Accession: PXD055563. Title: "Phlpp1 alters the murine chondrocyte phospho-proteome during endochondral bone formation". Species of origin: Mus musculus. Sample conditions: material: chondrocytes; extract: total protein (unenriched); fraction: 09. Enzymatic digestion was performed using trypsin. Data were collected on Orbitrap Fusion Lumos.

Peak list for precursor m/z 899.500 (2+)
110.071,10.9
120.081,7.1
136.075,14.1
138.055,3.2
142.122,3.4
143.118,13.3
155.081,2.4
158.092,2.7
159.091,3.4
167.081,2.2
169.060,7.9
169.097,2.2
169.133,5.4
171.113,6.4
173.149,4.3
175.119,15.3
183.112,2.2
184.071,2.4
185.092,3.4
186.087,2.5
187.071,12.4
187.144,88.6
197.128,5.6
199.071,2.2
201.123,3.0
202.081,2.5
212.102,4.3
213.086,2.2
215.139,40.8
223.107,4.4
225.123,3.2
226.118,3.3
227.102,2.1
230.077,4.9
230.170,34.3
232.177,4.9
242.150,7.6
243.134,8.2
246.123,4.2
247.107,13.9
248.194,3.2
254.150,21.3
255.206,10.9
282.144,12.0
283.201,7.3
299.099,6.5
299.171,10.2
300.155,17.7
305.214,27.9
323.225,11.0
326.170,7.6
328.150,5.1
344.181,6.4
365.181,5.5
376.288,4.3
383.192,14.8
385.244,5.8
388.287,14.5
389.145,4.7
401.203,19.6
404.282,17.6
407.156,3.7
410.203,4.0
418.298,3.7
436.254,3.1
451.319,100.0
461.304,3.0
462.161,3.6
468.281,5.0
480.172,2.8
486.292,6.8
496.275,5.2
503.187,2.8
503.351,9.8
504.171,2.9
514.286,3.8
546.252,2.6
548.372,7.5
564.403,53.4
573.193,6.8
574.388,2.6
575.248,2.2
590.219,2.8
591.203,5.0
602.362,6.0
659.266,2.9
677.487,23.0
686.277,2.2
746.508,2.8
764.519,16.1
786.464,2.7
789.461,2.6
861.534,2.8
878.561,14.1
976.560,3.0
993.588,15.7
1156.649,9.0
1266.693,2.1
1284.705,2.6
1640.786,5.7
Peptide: TLEGIQYDNSLLK(tmtpro) (0.99)
Calculated mass: 1796.9845 Da
Explained intensity: 63%
Backbone bonds with an ion: 11 of 12
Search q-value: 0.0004
What each peak is: 136.075 -> imm. Y, 143.118 -> internal GI-CO, 169.060 -> internal EG-H2O, 171.113 -> internal GI, 183.112 -> internal SL-H2O, 184.071 -> internal NS-H2O, 187.071 -> internal EG, 187.144 -> a2, 197.128 -> b2-H2O, 201.123 -> internal SL, 202.081 -> internal NS, 215.139 -> b2, 225.123 -> internal LE-H2O, 230.077 -> internal DN, 242.150 -> internal IQ, 243.134 -> internal LE, 282.144 -> internal LEG-H2O, 299.171 -> internal GIQ, 300.155 -> internal LEG, 305.214 -> intact tag, 326.170 -> b3-H2O, 344.181 -> b3, 383.192 -> b4-H2O, 401.203 -> b4, 407.156 -> internal QYD, 451.319 -> y1, 480.172 -> internal YDNS, 486.292 -> a5, 496.275 -> b5-H2O, 514.286 -> b5, 564.403 -> y2, 677.487 -> y3, 746.508 -> y4-H2O, 764.519 -> y4, 861.534 -> y5-NH3, 878.561 -> y5, 976.560 -> y6-NH3, 993.588 -> y6, 1156.649 -> y7, 1266.693 -> y8-H2O, 1284.705 -> y8